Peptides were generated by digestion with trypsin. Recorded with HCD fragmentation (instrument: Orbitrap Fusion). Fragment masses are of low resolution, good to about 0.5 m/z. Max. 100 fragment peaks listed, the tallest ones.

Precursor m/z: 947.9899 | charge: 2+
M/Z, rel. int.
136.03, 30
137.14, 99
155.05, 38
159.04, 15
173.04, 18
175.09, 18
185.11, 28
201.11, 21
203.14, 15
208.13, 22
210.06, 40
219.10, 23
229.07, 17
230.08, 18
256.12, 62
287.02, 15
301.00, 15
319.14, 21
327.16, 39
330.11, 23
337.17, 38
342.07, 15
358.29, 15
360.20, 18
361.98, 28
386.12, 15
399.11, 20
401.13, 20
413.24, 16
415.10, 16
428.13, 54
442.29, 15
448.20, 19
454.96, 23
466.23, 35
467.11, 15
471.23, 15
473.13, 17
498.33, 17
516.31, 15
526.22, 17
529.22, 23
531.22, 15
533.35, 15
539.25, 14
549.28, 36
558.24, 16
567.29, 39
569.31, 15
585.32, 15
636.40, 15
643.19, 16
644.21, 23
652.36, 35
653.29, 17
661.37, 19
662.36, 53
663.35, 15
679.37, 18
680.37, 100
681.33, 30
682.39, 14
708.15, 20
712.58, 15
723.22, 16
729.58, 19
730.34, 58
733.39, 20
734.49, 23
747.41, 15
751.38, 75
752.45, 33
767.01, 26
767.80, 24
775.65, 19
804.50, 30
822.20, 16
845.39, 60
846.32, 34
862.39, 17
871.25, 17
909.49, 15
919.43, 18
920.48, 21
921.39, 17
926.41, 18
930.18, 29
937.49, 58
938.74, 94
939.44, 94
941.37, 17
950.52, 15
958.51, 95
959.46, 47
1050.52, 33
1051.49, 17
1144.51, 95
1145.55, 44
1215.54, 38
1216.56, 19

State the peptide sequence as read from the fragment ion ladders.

The precursor ion at m/z 947.9899 carries charge 2+, so its neutral mass is 1893.965 Da.

y series, read from the C-terminus, starting from water plus a proton (19.018):
y 155.05: +136.03 = an unassigned stretch
y 256.12: +101.07 = T
y 327.16: +71.04 = A
y 428.13: +100.97 = T
y 529.22: +101.09 = T
y 643.19: +113.97 = N
y 730.34: +87.15 = S
y 845.39: +115.05 = D
y 958.51: +113.12 = L/I
y 1144.51: +186.00 = W
y 1215.54: +71.03 = A
Step from the last y ion to MH+: 679.43 = an unassigned stretch

The b ions, taken from the N-terminus, build up from a proton (1.007):
b 208.13: +207.12 = an unassigned stretch
b 337.17: +129.04 = E
b 466.23: +129.06 = E
b 567.29: +101.06 = T
b 680.37: +113.08 = L/I
b 751.38: +71.01 = A
b 937.49: +186.11 = W
b 1050.52: +113.03 = L/I

These singly charged ions give only part of the sequence: {207.12}EETLAWLDSNTTAT{136.03}. L stands for leucine or isoleucine, which have the same mass.

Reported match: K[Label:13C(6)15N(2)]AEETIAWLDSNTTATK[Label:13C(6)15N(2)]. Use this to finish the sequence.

K[Label:13C(6)15N(2)]A weighs 207.146, for the gap of 207.12.
K[Label:13C(6)15N(2)] weighs 136.109, for the gap of 136.03.
Whole peptide: calculated 1893.965 Da, measured 1893.965.

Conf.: 99%
What each peak is: y1+ (155.05), y2+ (256.12), y3+ (327.16), y4+ (428.13), y5+ (529.22), y6+ (643.19), y7+ (730.34), y8+ (845.39), y9+ (958.51), y10+ (1144.51), y11+ (1215.54), b2+ (208.13), b3+ (337.17), b4+ (466.23), b5+ (567.29), b6+ (680.37), b7+ (751.38), b8+ (937.49), b9+ (1050.52), y1-H2O+ (137.14), b3-H2O+ (319.14), b4-H2O+ (448.20), b5-H2O+ (549.28), b6-H2O+ (662.36), b7-H2O+ (733.39), b8-H2O+ (919.43), b8-NH3+ (920.48), a5+ (539.25), a6+ (652.36), parent-H2O++ (938.74), immonium W (159.04), b4+ M+1 (467.11), b6+ M+1 (681.33), b7+ M+1 (752.45), y8+ M+1 (846.32), y9+ M+1 (959.46), b9+ M+1 (1051.49), y10+ M+1 (1145.55), y11+ M+1 (1216.56)